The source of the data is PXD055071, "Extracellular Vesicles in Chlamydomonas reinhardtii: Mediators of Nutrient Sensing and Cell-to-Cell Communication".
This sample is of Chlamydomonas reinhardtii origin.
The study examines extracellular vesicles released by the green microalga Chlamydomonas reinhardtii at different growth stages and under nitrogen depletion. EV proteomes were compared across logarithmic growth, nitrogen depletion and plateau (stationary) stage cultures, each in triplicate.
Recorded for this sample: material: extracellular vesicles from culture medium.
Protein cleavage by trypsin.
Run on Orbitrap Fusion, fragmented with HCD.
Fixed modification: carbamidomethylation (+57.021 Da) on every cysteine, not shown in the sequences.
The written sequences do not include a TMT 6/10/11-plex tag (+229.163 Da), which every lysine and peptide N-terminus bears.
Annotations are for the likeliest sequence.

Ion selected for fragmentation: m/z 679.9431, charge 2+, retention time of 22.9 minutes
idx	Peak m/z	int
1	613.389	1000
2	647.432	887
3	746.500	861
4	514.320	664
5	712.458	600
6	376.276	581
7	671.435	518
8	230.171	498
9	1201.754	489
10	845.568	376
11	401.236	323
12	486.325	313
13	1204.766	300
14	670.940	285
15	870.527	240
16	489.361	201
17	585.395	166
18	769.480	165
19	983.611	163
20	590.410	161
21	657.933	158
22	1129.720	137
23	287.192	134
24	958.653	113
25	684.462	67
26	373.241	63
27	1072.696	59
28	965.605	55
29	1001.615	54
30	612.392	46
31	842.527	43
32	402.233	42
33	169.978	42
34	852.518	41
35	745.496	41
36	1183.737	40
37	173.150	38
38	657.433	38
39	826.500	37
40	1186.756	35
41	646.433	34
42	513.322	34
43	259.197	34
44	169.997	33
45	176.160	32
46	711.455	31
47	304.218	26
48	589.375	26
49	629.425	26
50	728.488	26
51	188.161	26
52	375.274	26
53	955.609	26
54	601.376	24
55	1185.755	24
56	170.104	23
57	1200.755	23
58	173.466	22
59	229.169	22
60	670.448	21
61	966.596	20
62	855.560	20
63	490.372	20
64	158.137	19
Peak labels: 613.389 b4+, 647.432 y4+, 746.500 y5+, 514.320 b3+, 712.458 b5+, 376.276 y1+, 671.435 parent-NH3++, 230.171 whole tag, 845.568 y6+, 401.236 b2+, 486.325 a3+, 670.940 parent-H2O++, 870.527 b7+, 489.361 y2+, 585.395 a4+, 769.480 b6+, 983.611 b8+, 590.410 y3+, 287.192 b1+, 958.653 y7+, 684.462 a5+, 373.241 a2+, 1072.696 y8+, 965.605 b8-H2O+, 842.527 a7+, 852.518 b7-H2O+, 259.197 a1+, 629.425 y4-H2O+, 728.488 y5-H2O+
Call: GNLVVGTIK [0.99]
Molecular formula: C56[13C]8H113N13[15N]2O16
Theoretical neutral mass: 1357.8699 Da
Precursor mass error: +1.3 ppm
Intensity explained: 81%
Bonds covered: 8 of 8
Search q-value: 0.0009
Source protein: Fibrocystin-L (CHLRE_07g340450v5, A0A2K3DKH4)
Residues: 3540-3548
Taxon: Chlamydomonas reinhardtii
Measured neutral mass: 1357.872 Da
Order taken from the database: none